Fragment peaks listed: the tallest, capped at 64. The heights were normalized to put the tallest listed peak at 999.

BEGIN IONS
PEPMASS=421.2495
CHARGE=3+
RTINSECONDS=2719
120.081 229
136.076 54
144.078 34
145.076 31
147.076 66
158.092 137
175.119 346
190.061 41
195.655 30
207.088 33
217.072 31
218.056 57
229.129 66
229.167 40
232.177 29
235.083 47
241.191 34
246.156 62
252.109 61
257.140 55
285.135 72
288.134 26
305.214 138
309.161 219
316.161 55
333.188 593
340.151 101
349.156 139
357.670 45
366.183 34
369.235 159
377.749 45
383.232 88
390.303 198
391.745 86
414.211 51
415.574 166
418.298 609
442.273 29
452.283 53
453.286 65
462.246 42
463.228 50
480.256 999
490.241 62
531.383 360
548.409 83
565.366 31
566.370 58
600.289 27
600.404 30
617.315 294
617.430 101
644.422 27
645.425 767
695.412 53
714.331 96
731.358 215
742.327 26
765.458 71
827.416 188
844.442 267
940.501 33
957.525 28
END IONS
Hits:
1. [TMTpro]-ILNHFSAR, 0.99
Chemical formula: C51[13C]7H93N15[15N]2O14; Calculated mass: 1260.7263 Da; Precursor error: +0.3 ppm; Bonds covered: 7 of 7; Protein match: Triacylglycerol hydrolase DDHD2 (Ddhd2, Q80Y98); Residues: 437-444; Neutral mass: 1260.727 Da; Residues the ladder does not order: none
Peak assignments:
immonium F 120.081
y1-NH3 158.092
y1 175.119
y2-NH3 229.129
y2 246.156
internal NH 252.109
internal HF-CO 257.140
internal HF 285.135
cleaved tag 305.214
y5^2 309.161
y3-NH3 316.161
y3 333.188
y6-NH3^2 357.670
y6^2 366.183
b4-NH3^2 383.232
a1 390.303
b4^2 391.745
y7-NH3^2 414.211
precursor-NH3^3 415.574
b1 418.298
y4-H2O 462.246
y4-NH3 463.228
y4 480.256
b2 531.383
y5-NH3 600.289
y5 617.315
a3 617.430
b3 645.425
y6-NH3 714.331
y6 731.358
b4-NH3 765.458
y7-NH3 827.416
y7 844.442

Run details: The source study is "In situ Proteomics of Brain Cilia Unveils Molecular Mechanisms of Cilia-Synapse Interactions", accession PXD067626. Sampled organism(s): Mus musculus. The sample: extract: streptavidin-enriched biotinylated proteins; fraction: fraction 11. The sample was digested using trypsin. MS2 fragmentation method: HCD.